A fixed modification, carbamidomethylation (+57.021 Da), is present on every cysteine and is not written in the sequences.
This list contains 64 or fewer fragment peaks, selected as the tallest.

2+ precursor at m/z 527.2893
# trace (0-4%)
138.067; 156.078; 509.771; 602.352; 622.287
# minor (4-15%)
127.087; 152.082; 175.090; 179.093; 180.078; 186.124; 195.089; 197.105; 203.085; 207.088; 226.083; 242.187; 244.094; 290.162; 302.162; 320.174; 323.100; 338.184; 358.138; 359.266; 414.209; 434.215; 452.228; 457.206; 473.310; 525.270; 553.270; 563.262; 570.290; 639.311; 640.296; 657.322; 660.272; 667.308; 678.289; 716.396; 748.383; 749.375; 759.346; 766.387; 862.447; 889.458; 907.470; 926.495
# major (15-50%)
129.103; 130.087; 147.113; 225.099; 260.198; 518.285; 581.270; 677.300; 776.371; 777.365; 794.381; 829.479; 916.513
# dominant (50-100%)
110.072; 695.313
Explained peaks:
110.072  immonium H
129.103  y1-H2O
130.087  y1-NH3
147.113  y1
197.105  a2
207.088  b2-H2O
225.099  b2
226.083  int(NE-H2O)
242.187  y2-H2O
244.094  int(NE)
260.198  y2
320.174  b3-H2O
338.184  b3
358.138  int(NEN)
359.266  y3
434.215  b4-H2O
452.228  b4
457.206  int(NENV)
473.310  y4
518.285  prec-H2O^2+
563.262  b5-H2O
581.270  b5
602.352  y5
677.300  b6-H2O
678.289  b6-NH3
695.313  b6
716.396  y6
766.387  a7
776.371  b7-H2O
794.381  b7
829.479  y7
889.458  b8-H2O
907.470  b8
916.513  y8
Peptide candidates:
1) HSLNENVLK - 0.99
Elemental formula: C45H76N14O15
Precursor mass error: +2.5 ppm
Explained intensity: 78%
Cleavages seen: 8 of 8
Taxon: Homo sapiens
Precursor neutral mass: 1052.564 Da
Residues the ladder does not order: none

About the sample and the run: Source organism: Homo sapiens. Fragmentation: HCD.